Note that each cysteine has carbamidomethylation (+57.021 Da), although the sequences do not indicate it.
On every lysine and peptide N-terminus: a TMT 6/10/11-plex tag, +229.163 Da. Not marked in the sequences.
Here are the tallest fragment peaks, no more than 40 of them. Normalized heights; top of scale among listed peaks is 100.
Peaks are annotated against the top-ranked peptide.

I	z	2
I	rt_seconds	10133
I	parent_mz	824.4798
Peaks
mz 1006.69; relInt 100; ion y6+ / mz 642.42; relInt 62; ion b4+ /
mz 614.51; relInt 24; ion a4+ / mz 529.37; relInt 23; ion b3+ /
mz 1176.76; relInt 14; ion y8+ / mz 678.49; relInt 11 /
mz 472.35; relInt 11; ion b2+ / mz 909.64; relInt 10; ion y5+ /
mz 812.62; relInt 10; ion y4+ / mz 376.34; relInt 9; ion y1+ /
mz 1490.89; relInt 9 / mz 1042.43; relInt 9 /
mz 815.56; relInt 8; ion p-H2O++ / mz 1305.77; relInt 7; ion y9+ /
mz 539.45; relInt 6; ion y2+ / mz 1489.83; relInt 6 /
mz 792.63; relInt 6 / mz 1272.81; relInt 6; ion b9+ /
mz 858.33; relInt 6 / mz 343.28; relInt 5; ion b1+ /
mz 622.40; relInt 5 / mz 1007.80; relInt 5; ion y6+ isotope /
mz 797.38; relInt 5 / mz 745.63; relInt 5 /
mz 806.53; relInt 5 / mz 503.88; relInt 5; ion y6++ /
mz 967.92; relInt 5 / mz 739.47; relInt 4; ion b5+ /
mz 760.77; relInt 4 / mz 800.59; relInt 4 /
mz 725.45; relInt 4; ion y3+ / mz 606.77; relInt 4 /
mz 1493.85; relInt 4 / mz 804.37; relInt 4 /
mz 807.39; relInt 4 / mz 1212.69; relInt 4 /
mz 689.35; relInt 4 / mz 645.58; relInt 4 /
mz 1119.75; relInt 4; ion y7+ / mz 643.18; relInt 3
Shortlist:
* LEGLPPSWYK	99%
Modified residues: only the fixed ones; Formula: C74[13C]8H124N14[15N]2O19; Theoretical neutral mass: 1646.9438 Da; Intensity explained: 75%; Backbone bonds with an ion: 9 of 9; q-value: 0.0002; Protein's organism: Homo sapiens; Order not fixed by the main ion series: none

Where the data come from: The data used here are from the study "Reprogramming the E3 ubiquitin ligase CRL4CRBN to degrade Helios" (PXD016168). Sample origin: Homo sapiens. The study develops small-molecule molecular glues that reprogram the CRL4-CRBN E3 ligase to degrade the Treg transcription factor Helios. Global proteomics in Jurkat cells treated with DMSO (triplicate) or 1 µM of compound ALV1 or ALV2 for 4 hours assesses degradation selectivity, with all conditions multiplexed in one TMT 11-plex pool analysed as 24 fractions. The sample: run type: fraction series; strain: Jurkat; material: cells; health: T-cell acute lymphoblastic leukemia cell line; time: 4 hours; tmt channels: vehicle (DMSO) x3, ALV1 1 µM, ALV2 1 µM; fraction: 20. The sample was digested using trypsin. Mass spectrometer Orbitrap Fusion Lumos, fragmentation CID. MS2 resolution: low (0.5 m/z tolerance).